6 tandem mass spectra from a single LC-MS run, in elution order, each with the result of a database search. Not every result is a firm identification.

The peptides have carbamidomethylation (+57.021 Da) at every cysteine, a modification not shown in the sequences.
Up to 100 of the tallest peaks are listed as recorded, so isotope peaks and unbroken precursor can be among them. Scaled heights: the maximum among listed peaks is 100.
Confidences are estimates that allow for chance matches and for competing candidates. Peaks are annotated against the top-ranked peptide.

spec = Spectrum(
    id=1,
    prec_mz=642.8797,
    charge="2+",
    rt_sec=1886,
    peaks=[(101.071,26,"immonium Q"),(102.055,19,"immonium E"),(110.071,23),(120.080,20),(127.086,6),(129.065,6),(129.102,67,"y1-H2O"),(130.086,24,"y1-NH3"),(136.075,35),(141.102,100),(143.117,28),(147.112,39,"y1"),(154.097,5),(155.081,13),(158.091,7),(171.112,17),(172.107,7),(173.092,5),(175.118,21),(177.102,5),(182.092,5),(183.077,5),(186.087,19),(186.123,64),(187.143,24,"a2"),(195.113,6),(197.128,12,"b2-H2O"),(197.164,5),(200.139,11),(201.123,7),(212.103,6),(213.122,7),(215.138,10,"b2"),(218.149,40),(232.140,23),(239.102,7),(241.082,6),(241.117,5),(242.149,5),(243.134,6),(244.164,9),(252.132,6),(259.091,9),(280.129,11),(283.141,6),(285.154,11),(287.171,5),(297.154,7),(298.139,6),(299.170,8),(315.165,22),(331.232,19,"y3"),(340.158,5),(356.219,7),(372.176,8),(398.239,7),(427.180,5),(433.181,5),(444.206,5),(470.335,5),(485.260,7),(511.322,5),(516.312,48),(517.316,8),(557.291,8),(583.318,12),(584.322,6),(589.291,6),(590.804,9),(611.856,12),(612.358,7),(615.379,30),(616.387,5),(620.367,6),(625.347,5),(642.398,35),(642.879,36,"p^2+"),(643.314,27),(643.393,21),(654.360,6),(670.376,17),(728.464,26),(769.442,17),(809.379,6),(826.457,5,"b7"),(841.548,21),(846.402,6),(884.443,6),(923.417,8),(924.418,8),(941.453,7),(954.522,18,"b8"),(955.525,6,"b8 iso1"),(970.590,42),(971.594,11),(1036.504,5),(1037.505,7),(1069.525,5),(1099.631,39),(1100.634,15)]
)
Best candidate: TLKPKEEQAIK (confidence 30%)

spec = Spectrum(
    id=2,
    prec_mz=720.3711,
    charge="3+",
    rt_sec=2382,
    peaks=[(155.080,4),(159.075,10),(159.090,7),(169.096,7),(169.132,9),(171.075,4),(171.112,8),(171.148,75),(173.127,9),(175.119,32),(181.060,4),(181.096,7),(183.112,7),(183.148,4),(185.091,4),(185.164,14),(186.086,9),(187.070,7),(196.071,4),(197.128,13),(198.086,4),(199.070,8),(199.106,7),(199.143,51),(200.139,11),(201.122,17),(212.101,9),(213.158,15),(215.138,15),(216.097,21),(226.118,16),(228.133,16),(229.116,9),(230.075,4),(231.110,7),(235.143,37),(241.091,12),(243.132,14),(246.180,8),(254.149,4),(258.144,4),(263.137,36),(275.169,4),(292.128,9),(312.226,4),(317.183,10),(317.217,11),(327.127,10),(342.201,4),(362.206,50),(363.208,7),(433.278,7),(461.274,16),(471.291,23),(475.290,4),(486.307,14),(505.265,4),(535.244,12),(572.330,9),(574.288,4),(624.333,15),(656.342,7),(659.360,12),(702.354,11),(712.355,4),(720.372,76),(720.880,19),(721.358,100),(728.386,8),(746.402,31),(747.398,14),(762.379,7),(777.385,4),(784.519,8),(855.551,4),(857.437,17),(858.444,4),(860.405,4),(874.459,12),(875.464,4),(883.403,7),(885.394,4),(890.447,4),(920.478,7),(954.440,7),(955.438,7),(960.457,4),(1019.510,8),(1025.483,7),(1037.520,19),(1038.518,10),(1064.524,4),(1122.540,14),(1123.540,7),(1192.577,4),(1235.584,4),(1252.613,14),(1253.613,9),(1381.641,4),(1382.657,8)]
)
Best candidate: none found

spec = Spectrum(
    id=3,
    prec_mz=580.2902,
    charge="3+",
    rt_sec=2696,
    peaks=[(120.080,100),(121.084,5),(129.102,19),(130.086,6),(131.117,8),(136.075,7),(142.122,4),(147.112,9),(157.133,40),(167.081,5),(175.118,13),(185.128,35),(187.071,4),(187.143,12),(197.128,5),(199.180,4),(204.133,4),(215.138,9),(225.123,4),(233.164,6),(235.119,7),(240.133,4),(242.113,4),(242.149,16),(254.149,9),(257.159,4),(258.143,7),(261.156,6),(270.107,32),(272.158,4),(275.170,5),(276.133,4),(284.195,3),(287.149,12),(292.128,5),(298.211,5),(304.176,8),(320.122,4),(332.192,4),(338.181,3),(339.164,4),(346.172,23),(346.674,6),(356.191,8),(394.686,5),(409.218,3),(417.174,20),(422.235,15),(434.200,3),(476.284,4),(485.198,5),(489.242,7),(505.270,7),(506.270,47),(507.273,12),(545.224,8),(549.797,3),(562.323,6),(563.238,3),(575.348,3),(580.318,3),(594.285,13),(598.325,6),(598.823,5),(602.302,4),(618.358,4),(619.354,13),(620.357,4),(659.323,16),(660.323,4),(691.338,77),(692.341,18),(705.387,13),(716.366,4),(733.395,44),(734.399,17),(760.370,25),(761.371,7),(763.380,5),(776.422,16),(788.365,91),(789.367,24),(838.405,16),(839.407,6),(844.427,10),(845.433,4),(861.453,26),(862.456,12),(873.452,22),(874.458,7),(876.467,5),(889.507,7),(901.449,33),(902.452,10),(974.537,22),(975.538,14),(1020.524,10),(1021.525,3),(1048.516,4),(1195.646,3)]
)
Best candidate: unidentified
Some peaks fit a peptide that may have been co-isolated: AILQNLPAYR [z=2] - y1 175.118, b2 185.128, b3 298.211, y2 338.181, y3 409.218, y4 506.270, y5 619.354, y6 733.395, y7 861.453, y8 974.537

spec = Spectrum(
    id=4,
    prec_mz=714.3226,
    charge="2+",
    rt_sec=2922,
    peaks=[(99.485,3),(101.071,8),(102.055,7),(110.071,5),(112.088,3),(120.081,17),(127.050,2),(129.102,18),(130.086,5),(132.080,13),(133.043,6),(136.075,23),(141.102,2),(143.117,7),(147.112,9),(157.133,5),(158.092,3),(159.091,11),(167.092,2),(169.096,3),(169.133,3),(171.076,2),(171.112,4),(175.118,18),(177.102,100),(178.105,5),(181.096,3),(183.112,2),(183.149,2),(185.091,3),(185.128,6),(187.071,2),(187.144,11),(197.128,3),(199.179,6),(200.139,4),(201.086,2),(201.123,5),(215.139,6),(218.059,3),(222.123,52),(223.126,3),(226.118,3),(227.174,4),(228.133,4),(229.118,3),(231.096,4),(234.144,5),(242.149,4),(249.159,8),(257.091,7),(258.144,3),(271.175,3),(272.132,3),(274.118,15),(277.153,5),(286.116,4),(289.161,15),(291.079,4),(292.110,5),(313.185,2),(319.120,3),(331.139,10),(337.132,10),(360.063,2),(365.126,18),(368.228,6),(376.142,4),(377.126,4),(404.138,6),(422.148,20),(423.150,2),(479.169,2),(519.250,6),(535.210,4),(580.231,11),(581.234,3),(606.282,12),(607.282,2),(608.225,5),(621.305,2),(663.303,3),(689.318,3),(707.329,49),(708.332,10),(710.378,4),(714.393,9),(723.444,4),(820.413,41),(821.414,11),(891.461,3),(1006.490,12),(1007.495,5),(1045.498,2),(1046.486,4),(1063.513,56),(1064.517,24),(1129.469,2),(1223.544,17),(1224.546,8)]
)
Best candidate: unidentified

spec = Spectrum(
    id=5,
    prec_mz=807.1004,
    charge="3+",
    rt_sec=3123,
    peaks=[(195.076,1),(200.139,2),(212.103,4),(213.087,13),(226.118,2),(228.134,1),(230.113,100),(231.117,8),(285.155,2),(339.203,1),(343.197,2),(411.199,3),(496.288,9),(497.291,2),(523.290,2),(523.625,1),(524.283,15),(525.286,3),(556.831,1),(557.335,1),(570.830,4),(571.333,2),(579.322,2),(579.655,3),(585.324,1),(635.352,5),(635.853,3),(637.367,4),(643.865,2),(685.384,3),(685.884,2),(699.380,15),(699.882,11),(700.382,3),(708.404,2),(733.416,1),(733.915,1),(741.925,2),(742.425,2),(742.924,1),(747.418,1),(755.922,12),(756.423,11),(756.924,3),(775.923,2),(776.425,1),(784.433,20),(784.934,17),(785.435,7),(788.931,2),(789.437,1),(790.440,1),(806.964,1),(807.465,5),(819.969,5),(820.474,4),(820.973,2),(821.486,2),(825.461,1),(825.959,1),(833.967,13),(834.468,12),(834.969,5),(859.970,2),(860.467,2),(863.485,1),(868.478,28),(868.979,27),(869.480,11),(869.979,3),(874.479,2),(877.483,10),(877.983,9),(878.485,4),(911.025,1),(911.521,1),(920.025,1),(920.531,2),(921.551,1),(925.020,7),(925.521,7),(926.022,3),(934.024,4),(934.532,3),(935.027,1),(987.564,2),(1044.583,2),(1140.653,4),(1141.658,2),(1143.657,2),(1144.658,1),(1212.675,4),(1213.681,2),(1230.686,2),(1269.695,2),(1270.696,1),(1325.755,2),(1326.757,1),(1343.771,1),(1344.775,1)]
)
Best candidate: none found

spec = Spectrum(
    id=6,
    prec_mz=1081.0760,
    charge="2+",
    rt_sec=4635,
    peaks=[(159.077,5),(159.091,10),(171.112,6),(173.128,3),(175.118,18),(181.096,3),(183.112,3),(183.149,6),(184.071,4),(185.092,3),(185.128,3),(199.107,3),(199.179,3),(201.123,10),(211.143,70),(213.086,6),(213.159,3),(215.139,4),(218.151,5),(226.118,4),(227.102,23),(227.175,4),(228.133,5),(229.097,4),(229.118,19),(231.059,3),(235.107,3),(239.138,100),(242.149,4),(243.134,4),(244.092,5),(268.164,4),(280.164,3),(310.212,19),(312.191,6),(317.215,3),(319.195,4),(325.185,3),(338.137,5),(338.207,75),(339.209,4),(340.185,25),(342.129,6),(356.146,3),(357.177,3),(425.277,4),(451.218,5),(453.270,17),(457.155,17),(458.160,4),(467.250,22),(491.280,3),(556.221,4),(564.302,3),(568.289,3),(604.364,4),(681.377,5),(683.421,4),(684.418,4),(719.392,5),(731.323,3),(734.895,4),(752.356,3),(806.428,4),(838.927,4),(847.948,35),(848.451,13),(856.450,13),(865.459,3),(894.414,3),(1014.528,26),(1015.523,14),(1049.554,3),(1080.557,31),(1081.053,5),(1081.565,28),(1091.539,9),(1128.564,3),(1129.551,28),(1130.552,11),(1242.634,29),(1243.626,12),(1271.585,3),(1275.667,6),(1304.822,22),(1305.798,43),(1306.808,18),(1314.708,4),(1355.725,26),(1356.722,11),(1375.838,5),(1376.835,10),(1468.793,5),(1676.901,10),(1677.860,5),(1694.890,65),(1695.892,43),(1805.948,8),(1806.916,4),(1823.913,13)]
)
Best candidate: not identified

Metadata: Sample from Phaeodactylum tricornutum. The sample: material: cells. The proteins were cleaved with trypsin. The peptides were measured on Q Exactive Plus.